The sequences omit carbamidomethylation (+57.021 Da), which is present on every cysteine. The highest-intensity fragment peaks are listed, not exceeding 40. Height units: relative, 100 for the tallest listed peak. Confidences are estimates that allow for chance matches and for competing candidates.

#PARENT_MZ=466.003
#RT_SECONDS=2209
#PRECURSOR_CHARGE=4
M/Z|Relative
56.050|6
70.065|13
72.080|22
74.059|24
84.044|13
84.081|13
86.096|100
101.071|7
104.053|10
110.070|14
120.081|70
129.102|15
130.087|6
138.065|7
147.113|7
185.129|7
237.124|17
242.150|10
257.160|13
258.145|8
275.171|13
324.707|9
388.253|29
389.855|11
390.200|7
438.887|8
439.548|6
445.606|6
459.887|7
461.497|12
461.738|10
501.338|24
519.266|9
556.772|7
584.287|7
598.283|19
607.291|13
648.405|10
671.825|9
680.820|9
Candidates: {"HYGNKPIGMGGTFIIQK": 0.90}
Mods: none
Elemental formula: C85H133N23O22S
Share of listed intensity explained: 80%
Source protein: Ester hydrolase C11orf54 (C11orf54, Q9H0W9)
Organism: Homo sapiens
Observed mass: 1859.983 Da
Order not fixed by the main ion series: H1-G11
Ion assignments: 70.065 (imm P) | 74.059 (y1++) | 84.044 (imm Q-NH3) | 84.081 (imm K-NH3) | 86.096 (imm L/I) | 101.071 (imm Q) | 104.053 (imm M) | 110.070 (imm H) | 120.081 (imm F) | 129.102 (y1-H2O) | 130.087 (y1-NH3) | 147.113 (y1) | 242.150 (internal IQ) | 257.160 (y2-H2O) | 258.145 (y2-NH3) | 275.171 (y2) | 324.707 (y5++) | 388.253 (y3) | 461.497 (precursor-H2O++++) | 461.738 (precursor-NH3++++) | 501.338 (y4) | 556.772 (b11++) | 598.283 (b12-H2O++) | 607.291 (b12++) | 648.405 (y5) | 671.825 (b13-H2O++) | 680.820 (b13++)

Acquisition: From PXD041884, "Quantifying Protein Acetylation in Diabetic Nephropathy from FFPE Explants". The sample under study is from Homo sapiens. The sample: material: kidney explant tissue (formalin-fixed paraffin-embedded); clinical group: non-diabetic control. Digestion was done with trypsin. Recorded with CID fragmentation (instrument: 6550 iFunnel Q-TOF LC/MS).